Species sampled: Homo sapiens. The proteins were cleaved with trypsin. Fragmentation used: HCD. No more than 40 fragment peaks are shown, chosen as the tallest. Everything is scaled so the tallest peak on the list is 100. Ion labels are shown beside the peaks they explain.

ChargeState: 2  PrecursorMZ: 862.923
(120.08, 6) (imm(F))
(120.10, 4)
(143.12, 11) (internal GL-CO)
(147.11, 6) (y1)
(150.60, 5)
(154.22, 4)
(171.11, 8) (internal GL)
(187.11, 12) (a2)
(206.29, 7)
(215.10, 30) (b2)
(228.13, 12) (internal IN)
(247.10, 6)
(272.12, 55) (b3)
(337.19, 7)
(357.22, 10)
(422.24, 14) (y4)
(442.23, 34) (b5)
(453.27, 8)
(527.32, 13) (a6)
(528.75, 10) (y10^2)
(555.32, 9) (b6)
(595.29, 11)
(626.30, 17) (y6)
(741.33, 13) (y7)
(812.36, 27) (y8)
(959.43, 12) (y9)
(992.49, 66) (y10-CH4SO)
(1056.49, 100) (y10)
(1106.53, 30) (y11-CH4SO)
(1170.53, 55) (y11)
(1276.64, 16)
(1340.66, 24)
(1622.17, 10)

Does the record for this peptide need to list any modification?
Yes, this peptide carries oxidation on M13.

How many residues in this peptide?
A total of 17 residues.

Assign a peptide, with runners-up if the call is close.
DVGLGINPFADGM(+15.99)GAFK 0.99

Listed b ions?
b2, b3, b5 and b6.

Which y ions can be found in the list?
y1, y4, y6, y7, y8, y9, y10 and y11.

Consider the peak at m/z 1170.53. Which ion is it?
Assignment for m/z 1170.53: y11, i.e. the last 11 residues (NPFADGMGAFK), charge 1+.

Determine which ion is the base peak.
The ion observed at m/z 1056.49 is y10. It represents the last 10 residues (PFADGMGAFK), charge 1+.